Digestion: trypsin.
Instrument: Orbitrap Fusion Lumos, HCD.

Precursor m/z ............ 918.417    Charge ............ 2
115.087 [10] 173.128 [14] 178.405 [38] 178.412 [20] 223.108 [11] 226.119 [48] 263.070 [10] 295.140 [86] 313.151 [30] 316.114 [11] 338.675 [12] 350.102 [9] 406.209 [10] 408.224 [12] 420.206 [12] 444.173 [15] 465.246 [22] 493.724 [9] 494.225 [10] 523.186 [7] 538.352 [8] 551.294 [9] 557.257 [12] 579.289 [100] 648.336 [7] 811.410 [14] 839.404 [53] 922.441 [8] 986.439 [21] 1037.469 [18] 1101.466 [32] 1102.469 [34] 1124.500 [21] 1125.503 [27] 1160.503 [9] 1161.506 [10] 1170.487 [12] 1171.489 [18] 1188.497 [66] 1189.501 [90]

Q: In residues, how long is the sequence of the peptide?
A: Peptide length = 13 residues.

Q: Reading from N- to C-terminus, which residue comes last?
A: F, that is, phenylalanine.

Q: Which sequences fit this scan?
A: (tmtpro)-C(cam)NPYM(ox)DSPQSIGF (99%)

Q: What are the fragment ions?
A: 223.108 y2; 295.140 int SPQ-H2O; 313.151 int SPQ; 350.102 int M(ox)DS; 465.246 b1; 523.186 int PYM(ox)D; 551.294 a2; 579.289 b2; 648.336 y6; 811.410 a4; 839.404 b4; 922.441 b5-CH4SO; 986.439 b5; 1037.469 b6-CH4SO; 1101.466 b6; 1102.469 b6 isotope; 1124.500 b7-CH4SO; 1125.503 b7-CH4SO isotope; 1160.503 y10; 1161.506 y10 isotope; 1170.487 b7-H2O; 1188.497 b7; 1189.501 b7 isotope

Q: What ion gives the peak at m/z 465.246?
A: m/z 465.246 is labelled b1, which refers to the first residue (C), charge 1+.

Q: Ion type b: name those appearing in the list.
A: b1, b2, b4, b5, b6 and b7.

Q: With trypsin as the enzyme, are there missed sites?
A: Missed sites: 0.